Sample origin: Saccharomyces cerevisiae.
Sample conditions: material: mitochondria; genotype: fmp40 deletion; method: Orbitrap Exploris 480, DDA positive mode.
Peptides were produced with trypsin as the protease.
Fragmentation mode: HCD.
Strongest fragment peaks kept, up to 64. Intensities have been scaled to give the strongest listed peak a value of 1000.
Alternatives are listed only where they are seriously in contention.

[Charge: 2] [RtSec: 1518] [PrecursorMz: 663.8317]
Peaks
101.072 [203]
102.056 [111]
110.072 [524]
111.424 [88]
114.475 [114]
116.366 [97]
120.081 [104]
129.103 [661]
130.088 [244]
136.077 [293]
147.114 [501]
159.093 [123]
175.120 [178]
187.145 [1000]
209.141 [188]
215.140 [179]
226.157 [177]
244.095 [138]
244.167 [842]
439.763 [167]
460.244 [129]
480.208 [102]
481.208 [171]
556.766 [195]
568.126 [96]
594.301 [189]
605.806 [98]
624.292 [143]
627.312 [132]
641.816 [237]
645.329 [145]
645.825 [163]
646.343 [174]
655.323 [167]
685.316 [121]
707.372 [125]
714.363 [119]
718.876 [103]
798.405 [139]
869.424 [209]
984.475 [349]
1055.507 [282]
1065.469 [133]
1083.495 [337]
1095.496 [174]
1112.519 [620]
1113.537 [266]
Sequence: no confident match